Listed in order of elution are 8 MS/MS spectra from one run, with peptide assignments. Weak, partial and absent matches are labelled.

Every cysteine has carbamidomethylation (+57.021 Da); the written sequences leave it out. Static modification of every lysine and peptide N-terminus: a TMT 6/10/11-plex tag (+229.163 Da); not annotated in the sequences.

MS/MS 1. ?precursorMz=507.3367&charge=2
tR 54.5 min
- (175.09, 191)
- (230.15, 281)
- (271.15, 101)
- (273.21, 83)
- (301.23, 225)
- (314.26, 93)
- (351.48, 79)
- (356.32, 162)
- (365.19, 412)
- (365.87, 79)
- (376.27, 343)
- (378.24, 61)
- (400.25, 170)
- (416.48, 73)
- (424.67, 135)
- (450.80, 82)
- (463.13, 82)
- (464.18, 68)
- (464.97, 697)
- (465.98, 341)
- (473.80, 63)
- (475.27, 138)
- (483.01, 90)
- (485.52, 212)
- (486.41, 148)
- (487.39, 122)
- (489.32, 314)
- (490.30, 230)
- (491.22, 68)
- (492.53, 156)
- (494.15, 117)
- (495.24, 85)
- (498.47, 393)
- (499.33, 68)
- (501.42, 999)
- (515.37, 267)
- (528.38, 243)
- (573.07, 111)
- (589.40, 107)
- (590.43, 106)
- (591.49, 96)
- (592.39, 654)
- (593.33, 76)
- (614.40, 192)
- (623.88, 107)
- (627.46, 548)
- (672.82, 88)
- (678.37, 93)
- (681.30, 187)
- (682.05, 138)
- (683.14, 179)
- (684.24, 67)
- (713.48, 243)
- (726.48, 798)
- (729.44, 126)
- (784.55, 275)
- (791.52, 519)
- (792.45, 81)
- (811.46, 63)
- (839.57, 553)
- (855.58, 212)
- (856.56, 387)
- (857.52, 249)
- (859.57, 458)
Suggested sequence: AVQVVLR, confident
Measured neutral mass: 1012.659 Da
Residues the ladder does not order: none
Assigned peaks: 726.48 [b5+] | 839.57 [b6+] | 627.46 [b4+] | 498.47 [parent-H2O++] | 528.38 [b3+] | 713.48 [y6+] | 301.23 [b1+] | 614.40 [y5+] | 175.09 [y1+] | 400.25 [b2+] | 271.15 [y2-NH3+] | 273.21 [a1+]

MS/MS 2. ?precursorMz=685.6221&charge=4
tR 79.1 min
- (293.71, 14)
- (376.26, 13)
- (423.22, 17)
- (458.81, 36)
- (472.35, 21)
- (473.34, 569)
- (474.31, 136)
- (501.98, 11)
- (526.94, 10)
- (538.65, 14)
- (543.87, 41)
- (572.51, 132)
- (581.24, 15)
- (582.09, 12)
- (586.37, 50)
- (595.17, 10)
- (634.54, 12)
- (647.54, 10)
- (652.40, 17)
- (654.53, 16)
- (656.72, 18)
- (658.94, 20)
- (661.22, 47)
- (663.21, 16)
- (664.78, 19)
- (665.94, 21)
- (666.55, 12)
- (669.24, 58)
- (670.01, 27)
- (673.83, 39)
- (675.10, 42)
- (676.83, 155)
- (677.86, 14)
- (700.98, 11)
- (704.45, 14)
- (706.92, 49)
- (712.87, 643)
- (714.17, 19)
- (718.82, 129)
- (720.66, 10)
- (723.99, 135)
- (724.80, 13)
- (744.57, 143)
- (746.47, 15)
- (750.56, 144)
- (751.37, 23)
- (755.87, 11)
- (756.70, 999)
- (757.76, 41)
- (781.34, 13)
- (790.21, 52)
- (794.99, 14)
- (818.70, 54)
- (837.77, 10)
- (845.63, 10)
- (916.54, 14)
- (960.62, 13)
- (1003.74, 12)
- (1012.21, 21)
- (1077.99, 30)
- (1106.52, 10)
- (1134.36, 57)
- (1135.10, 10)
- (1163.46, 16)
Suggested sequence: TTTAAAVASTGPSSRS[+79.9663]PSTLLPK, tentative; alternatively TTTAAAVASTGPSSRSPS[+79.9663]TLLPK, doubtful; alternatively TTTAAAVASTGPSSRSPST[+79.9663]LLPK, doubtful
The fragments leave the site open.
Measured neutral mass: 2738.459 Da
Assigned peaks for the first candidate: 712.87 [y19+++] | 473.34 [y2+] | 474.31 [y2+ 13C] | 572.51 [b11-H2O++] | 818.70 [y13++] | 790.21 [y12++] | 661.22 [parent-H3PO4++++] | 1012.21 [b19-H2O++]

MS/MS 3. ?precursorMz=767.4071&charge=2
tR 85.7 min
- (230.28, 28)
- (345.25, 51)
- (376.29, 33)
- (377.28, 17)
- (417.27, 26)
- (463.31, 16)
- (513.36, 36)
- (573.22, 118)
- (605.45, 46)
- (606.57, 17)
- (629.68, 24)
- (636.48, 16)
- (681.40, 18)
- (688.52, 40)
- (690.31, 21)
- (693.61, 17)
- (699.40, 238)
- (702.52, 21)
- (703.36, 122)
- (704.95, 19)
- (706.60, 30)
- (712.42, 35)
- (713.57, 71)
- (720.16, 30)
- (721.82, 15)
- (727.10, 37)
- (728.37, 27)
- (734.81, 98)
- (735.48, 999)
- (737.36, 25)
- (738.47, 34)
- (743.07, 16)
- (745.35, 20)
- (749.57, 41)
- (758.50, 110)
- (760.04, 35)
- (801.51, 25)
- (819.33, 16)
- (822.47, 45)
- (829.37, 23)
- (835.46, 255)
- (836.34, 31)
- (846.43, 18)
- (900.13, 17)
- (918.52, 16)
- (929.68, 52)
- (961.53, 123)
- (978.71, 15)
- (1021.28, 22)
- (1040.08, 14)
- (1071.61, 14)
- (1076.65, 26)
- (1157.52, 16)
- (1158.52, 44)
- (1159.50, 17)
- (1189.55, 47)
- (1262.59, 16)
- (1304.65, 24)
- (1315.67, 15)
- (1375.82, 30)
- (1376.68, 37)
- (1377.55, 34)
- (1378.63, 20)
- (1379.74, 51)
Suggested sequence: DLDFDWHK, confident
Measured neutral mass: 1532.800 Da
Residues the ladder does not order: F4-D5
Assigned peaks: 835.46 [b5+] | 699.40 [y3+] | 961.53 [y5+] | 703.36 [b4-NH3+] | 573.22 [b3+] | 758.50 [parent-H2O++] | 345.25 [b1+] | 1189.55 [y7+] | 1158.52 [b7+] | 513.36 [y2+] | 376.29 [y1+] | 836.34 [b5+ 13C] | 1076.65 [y6+] | 702.52 [b4-H2O+] | 1159.50 [b7+ 13C]

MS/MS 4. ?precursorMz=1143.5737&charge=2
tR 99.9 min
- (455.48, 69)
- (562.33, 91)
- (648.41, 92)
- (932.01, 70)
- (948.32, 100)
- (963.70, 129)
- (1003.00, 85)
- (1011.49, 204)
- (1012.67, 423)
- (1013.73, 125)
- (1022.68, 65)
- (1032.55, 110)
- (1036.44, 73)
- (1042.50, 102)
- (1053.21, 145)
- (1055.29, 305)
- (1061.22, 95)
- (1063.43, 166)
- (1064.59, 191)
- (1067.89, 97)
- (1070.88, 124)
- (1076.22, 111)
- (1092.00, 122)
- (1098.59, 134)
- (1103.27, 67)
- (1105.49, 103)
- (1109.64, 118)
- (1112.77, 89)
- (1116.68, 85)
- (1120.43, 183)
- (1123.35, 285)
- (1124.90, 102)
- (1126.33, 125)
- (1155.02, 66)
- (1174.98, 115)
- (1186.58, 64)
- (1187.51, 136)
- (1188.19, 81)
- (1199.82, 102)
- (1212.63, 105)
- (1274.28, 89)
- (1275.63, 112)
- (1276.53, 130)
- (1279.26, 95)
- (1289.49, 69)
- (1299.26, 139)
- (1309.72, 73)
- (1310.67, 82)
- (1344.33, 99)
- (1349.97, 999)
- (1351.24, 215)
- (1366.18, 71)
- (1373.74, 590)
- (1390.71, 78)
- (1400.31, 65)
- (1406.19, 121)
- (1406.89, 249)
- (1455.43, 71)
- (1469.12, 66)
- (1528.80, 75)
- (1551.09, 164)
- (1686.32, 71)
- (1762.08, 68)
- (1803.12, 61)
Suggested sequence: ALYCYYPDTEEIYK, tentative
Measured neutral mass: 2285.133 Da
Assigned peaks: 1011.49 [y6+] | 1063.43 [b6+] | 1126.33 [y7+] | 1275.63 [b8+]

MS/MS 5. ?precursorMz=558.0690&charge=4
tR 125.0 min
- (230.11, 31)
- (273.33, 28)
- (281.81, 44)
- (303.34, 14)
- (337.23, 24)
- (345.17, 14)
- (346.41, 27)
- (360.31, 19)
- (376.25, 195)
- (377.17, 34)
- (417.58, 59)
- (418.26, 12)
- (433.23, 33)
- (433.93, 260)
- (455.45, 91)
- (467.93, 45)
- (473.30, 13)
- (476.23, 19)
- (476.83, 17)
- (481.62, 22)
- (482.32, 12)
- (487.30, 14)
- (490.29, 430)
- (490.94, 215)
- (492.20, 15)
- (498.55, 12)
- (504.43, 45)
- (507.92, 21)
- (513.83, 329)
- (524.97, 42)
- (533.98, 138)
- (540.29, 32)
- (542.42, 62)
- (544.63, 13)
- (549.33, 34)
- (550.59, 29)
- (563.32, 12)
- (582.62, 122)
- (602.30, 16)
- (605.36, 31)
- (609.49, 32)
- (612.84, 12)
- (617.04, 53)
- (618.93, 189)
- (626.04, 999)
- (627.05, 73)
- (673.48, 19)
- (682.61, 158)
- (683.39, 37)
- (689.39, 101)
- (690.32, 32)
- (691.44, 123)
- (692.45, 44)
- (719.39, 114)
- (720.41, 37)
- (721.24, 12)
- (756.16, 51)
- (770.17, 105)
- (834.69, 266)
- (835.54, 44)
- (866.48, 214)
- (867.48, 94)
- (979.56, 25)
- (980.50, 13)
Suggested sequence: DFINFISDKEWK, confident
Measured neutral mass: 2228.247 Da
Residues the ladder does not order: D1-I3, D8-K9
Assigned peaks: 626.04 [y6++] | 490.29 [b6++] | 834.69 [b10++] | 433.93 [b5++] | 866.48 [b5+] | 376.25 [y1+] | 682.61 [y7++] | 533.98 [b7++] | 691.44 [y3+] | 582.62 [y5++ or b8-H2O++] | 719.39 [b4+] | 770.17 [b9++] | 867.48 [b5+ 13C] | 455.45 [y7+++] | 756.16 [y8++] | 692.45 [y3+ 13C] | 281.81 [y2++] | 720.41 [b4+ 13C] | 377.17 [y1+ 13C] | 605.36 [b3+] | 346.41 [y3++] | 979.56 [b6+] | 980.50 [b6+ 13C]

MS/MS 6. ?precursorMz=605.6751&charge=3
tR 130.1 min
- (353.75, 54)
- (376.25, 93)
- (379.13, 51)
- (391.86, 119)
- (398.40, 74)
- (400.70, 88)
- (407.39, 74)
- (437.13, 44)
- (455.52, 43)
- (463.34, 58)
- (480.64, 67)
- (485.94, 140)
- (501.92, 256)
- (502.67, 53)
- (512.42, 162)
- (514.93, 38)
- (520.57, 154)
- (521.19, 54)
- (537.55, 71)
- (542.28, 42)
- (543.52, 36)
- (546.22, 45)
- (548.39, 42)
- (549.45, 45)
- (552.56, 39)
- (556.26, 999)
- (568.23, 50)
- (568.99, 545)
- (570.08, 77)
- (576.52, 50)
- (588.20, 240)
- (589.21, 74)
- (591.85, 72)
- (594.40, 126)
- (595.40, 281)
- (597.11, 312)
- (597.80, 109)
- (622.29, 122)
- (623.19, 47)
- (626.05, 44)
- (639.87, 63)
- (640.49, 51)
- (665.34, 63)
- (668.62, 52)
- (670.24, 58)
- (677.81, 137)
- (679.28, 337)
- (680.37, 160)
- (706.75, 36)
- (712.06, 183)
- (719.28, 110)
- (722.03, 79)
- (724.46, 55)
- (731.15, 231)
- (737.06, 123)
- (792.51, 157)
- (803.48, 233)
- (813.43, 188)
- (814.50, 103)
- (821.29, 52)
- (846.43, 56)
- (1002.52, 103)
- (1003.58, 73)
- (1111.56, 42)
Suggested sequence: GAPLSSAPILGGWFGR, fairly confident
Measured neutral mass: 1814.003 Da
Residues the ladder does not order: G1-A7, P8-I9, G12-W13, F14-R16
Assigned peaks: 568.99 [b10++] | 679.28 [y6+] | 597.11 [b11++] | 501.92 [y9++] | 813.43 [b7+] | 512.42 [b9++] | 680.37 [y6+ 13C] | 792.51 [b14++ or y7+] | 622.29 [y5+] | 719.28 [b13++] | 814.50 [b7+ 13C] | 1002.52 [y9+] | 1003.58 [y9+ 13C] | 724.46 [b6-H2O+] | 379.13 [y3+] | 623.19 [y5+ 13C]

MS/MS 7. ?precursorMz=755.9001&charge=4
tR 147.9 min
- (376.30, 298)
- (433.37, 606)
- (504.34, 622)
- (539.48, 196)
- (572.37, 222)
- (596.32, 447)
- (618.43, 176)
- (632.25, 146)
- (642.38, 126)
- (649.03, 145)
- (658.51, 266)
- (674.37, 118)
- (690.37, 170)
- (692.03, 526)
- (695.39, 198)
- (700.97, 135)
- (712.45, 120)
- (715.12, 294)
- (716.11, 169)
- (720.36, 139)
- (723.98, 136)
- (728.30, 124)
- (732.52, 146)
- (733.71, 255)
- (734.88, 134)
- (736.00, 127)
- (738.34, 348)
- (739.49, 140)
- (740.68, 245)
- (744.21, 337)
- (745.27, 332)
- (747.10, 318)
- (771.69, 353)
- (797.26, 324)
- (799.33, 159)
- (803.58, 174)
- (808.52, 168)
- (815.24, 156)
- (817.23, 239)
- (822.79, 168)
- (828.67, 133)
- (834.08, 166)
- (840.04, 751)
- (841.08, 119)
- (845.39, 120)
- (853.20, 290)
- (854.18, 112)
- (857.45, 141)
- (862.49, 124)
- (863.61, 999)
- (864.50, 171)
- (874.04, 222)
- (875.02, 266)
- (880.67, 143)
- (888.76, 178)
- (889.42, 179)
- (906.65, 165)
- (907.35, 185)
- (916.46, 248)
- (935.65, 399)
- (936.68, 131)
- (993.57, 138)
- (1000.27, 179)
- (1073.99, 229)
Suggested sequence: VQQM[+15.9949]IGQIDGLISQLEM[+15.9949]DQQAGK, fairly confident
Measured neutral mass: 3019.571 Da
Residues the ladder does not order: V1-M4, G6-L11, Q14-L15, M17-Q19
Assigned peaks: 504.34 [y3+] | 433.37 [y2+] | 935.65 [b15++] | 771.69 [b12++] | 797.26 [y12++] | 376.30 [y1+] | 715.12 [b11++] | 740.68 [y11++] | 1000.27 [b16++] | 815.24 [b13++] | 632.25 [y4+] | 732.52 [b4+] | 857.45 [y6-H2O+] | 845.39 [b5+]

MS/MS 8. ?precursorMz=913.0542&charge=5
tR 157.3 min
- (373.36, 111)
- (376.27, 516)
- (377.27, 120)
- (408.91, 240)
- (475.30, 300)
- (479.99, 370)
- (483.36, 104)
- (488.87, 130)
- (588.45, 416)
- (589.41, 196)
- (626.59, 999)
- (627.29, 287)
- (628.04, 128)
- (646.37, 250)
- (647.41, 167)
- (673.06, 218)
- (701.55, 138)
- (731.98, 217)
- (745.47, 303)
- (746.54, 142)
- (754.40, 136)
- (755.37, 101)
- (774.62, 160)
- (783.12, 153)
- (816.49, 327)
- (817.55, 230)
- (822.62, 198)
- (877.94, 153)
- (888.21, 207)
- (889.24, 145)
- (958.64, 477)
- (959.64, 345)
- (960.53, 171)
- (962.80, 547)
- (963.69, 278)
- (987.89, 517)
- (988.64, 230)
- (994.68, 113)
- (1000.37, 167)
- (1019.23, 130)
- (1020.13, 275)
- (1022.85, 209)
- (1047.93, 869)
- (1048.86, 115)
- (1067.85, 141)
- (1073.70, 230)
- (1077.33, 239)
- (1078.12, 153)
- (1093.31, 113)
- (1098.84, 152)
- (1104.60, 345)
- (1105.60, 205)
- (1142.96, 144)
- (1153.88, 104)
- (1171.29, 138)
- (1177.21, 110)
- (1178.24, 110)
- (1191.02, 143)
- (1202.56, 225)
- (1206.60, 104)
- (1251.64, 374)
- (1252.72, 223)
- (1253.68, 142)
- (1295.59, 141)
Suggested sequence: GPVYVACQFPISLLQACSGMNDPDFGYSQGNPCILVK, confident
Measured neutral mass: 4560.235 Da
Residues the ladder does not order: G1-V3, C7-Q8, P10-S18, G19-N21, P23-F25, S28-N31, P32-C33
Assigned peaks: 962.80 [y15++] | 376.27 [y1+] | 958.64 [y6+] | 588.45 [y3+] | 1251.64 [b9+] | 479.99 [y6++] | 959.64 [y6+ 13C] | 1104.60 [b8+] | 816.49 [b6+] | 745.47 [b5+] | 475.30 [y2+] | 1020.13 [y16++] | 646.37 [b4+] | 1252.72 [b9+ 13C] | 673.06 [y10++] | 1105.60 [b8+ 13C] | 589.41 [y3+ 13C] | 783.12 [y12++] | 746.54 [b5+ 13C] | 1171.29 [y19++] | 701.55 [y4+] | 754.40 [y11++] | 377.27 [y1+ 13C] | 483.36 [b3+]

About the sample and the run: Taxon: Homo sapiens. Sample details: fraction: 5. Enzyme used for proteolysis: trypsin. Measured on Orbitrap Fusion Lumos (CID). Low-resolution MS/MS; allow 0.5 m/z on fragment masses.